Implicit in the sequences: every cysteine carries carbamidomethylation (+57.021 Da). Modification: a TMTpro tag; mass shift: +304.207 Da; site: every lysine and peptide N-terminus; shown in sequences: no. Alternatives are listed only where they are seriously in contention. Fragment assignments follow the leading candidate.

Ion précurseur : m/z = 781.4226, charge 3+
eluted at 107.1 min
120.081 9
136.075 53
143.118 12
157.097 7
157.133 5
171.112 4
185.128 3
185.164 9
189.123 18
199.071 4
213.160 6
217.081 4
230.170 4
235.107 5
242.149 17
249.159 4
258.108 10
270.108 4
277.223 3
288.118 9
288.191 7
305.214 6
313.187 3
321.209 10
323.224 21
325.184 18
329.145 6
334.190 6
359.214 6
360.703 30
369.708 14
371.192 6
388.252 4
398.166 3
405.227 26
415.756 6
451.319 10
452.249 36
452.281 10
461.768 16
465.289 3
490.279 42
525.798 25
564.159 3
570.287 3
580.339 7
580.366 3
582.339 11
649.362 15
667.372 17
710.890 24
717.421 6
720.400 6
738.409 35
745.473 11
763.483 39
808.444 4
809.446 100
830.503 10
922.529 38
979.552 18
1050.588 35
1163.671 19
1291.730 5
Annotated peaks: 809.446 [b(5)] | 136.075 [imm. Y] | 922.529 [b(6)] | 738.409 [b(4)] | 1050.588 [b(8)] | 1163.671 [b(9)] | 979.552 [b(7)] | 189.123 [y(2)] | 242.149 [internal-LQ] | 667.372 [b(3)] | 649.362 [b(3)-H2O] | 452.281 [b(1)] | 258.108 [internal-QE] | 288.118 [internal-EAS] | 120.081 [imm. F] | 185.164 [internal-LV-CO] | 580.339 [b(2)] | 157.097 [internal-VG] | 288.191 [y(3)] | 371.192 [internal-LQE] | 720.400 [b(4)-H2O] | 329.145 [internal-QEA] | 305.214 [intact tag] | 213.160 [internal-LV] | 1291.730 [b(10)] | 157.133 [internal-AI-CO] | 235.107 [internal-AY] | 171.112 [y(2)-H2O] | 270.108 [internal-EAS-H2O] | 199.071 [internal-SE-H2O] | 217.081 [internal-SE] | 185.128 [internal-AI] | 313.187 [internal-ALQ]
Putative peptide: FQSAAIGALQEASEAYLVGL - 0.99
Mods: only the fixed ones
Molecular formula: C100[13C]7H169N23[15N]2O33
Precursor mass error: -1.3 ppm
Intensity explained: 55%
Bond coverage: 12 of 19
Protein: Histone H3.3 (H3-3A, P84243)
Position in protein: 85-104
Taxon: Homo sapiens
Termini: one end was not made by the enzyme

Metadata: The biological material was derived from Homo sapiens. Enzymatic digestion was performed using trypsin. For these measurements the instrument was Orbitrap Exploris 480 and fragmentation was done by HCD.